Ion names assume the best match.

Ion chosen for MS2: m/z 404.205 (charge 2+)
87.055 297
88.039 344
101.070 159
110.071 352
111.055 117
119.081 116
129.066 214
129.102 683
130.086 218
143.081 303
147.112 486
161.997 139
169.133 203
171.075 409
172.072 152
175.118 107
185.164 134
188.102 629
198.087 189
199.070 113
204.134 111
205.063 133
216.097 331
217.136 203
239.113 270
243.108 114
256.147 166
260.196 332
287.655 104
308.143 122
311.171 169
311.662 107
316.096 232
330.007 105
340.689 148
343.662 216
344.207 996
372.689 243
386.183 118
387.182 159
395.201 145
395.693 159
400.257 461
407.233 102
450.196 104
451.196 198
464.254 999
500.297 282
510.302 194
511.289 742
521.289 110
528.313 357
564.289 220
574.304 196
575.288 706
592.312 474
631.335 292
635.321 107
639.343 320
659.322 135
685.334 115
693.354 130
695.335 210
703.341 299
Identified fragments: 87.055 a1; 101.070 Imm-Q; 129.102 y1-H2O; 130.086 y1-NH3; 147.112 y1; 188.102 a2; 198.087 b2-H2O; 199.070 b2-NH3; 216.097 b2; 260.196 y2; 395.201 prec-H2O^2; 395.693 prec-NH3^2; 400.257 y4-CH4SO; 407.233 y3; 464.254 y4; 528.313 y5-CH4SO; 575.288 y5-NH3; 592.312 y5; 693.354 y6
Call: NTQGM(ox)LK
Conf.: 0.99
PTMs: oxidation on M5; Chemical formula: C32H58N10O12S; Monoisotopic mass: 806.3956 Da; Intensity explained: 42%; Backbone bonds with an ion: 6 of 6; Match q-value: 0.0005; Protein match: Myosin-4 (Myh4, Q5SX39); Location: 1649-1655; Order not shown by the fragments: none

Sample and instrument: Sample: Mus musculus. Sample conditions: material: tibialis anterior muscle (pooled); extract: diGly (K-ε-GG) ubiquitin remnant peptide enrichment. Protease for the digest: trypsin. MS instrument: Orbitrap Fusion Lumos | fragmentation: HCD.